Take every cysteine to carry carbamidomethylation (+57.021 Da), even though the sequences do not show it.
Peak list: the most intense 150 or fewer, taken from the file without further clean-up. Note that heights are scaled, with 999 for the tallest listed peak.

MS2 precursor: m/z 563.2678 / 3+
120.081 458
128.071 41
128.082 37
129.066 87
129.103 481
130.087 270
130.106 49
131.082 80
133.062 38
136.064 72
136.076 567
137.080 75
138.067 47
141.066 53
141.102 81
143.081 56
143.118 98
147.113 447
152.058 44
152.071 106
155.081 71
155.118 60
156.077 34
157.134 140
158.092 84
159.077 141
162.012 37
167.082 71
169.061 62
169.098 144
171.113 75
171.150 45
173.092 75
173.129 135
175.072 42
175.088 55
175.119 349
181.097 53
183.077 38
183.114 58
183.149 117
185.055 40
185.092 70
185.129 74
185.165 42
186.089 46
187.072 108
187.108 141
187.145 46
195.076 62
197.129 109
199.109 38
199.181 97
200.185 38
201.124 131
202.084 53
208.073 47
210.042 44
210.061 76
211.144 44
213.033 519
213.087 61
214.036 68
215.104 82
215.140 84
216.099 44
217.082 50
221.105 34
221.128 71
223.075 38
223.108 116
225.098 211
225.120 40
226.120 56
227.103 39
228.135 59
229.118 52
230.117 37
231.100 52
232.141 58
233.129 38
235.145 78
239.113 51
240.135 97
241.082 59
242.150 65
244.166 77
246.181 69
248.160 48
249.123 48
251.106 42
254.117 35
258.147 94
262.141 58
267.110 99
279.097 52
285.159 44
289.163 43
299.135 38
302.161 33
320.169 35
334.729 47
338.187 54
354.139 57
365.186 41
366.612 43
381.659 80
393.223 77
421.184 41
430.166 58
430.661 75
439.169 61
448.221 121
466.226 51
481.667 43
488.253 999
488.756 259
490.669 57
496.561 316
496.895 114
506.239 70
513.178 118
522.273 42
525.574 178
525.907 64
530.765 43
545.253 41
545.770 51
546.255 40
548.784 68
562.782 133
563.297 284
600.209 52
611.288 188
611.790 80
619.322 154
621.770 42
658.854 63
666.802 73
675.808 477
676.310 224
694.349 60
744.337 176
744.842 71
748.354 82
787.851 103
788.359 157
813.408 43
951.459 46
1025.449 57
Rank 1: LSHEMDAREPEFAR
Confidence in the match: very strong
Alternatives: n/a
Mods: none | Molecular formula: C71H110N22O24S | Bond coverage: 11 of 13 | Protein match: Spectrin beta chain (sma-1, G5EFW3) | Residues: 2132-2145 | Stretches of unproven order: A7-R8, F12-A13
Peak annotations:
- 488.253: y8++
- 675.808: y11++
- 120.081: imm F
- 175.119: y1+
- 496.561: y12+++
- 488.756: y8++ isotope
- 676.310: y11++ isotope
- 611.288: y10++
- 525.574: y13+++
- 744.337: y12++
- 788.359: y13++ isotope
- 619.322: y5+
- 173.129: a2+
- 201.124: b2+
- 513.178: int(HEMD)
- 496.895: y12+++ isotope
- 787.851: y13++
- 158.092: y1-NH3+
- 748.354: y6+
- 611.790: y10++ isotope
- 393.223: y3+
- 666.802: y11-H2O++
- 744.842: y12++ isotope
- 525.907: y13+++ isotope
- 183.114: b2-H2O+
- 354.139: int(SHE)
- 338.187: b3+
- 545.770: y9++
- 522.273: y4+
- 320.169: b3-H2O+

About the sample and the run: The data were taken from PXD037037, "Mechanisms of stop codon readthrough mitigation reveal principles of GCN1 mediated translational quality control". The study's record names Caenorhabditis elegans and Homo sapiens. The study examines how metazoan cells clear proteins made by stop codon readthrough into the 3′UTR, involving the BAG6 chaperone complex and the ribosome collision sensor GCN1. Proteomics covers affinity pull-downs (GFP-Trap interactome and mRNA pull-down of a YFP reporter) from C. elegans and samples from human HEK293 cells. Protease: trypsin. The spectra come from Q Exactive HF, and fragmentation was by HCD.